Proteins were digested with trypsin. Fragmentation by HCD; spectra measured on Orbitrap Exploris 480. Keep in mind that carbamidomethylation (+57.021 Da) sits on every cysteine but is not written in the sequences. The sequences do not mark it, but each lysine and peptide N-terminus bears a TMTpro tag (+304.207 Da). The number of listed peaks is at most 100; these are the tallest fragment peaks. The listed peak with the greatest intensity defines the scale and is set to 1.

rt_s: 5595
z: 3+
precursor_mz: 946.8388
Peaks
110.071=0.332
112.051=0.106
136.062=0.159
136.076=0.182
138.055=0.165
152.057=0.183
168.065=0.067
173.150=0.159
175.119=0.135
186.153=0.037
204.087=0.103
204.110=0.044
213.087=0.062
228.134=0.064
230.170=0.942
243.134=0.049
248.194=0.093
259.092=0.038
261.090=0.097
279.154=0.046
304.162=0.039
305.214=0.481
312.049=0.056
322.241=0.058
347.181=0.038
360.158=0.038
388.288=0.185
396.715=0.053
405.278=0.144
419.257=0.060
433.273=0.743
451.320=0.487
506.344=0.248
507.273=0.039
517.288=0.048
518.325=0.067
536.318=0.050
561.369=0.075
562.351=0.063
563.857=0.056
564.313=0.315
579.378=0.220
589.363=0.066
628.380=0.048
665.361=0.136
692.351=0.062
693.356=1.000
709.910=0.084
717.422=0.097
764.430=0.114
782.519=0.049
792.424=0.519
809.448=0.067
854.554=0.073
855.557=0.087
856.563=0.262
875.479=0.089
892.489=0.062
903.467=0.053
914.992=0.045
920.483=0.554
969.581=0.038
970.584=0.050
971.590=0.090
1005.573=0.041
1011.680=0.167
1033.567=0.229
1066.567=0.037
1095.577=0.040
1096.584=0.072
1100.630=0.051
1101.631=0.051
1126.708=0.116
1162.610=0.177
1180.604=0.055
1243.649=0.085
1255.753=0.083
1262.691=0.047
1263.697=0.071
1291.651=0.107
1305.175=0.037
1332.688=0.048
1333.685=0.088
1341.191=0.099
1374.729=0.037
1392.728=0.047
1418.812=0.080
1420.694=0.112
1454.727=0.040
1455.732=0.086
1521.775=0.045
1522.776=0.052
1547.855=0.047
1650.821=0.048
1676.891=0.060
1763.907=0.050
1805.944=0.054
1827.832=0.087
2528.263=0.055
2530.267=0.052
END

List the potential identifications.
QMEVQLEEEYEDKQK
ID confidence: very strong

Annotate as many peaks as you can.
{"imm. Y": 136.076, "int VQ": 228.134, "int LE": 243.134, "int EE": 259.092, "int ME": 261.090, "intact tag": 305.214, "int MEV": 360.158, "a1": 405.278, "b1": 433.273, "y1": 451.320, "y3++": 506.344, "a2": 536.318, "y2-H2O": 561.369, "y2-NH3": 562.351, "y4++": 563.857, "b2": 564.313, "y2": 579.378, "y5++": 628.380, "a3": 665.361, "b3": 693.356, "y6++": 709.910, "a4": 764.430, "b4": 792.424, "a5": 892.489, "y9++": 903.467, "b5": 920.483, "a6": 1005.573, "y3": 1011.680, "b6": 1033.567, "y4": 1126.708, "b7": 1162.610, "y5": 1255.753, "b8": 1291.651, "y6": 1418.812, "b9": 1420.694, "y7": 1547.855, "y8": 1676.891, "y9": 1805.944, "b12": 1827.832}

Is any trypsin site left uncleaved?
The count is 1, after K13.

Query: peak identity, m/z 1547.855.
mz=1547.855; ion=y7; description=the last 7 residues (EYEDKQK), charge 1+

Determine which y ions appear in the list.
y1, y2, y3, y4, y5, y6, y7, y8 and y9.

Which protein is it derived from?
Unconventional myosin-XVIIIa (MYO18A, Q92614), residues 1610 to 1624.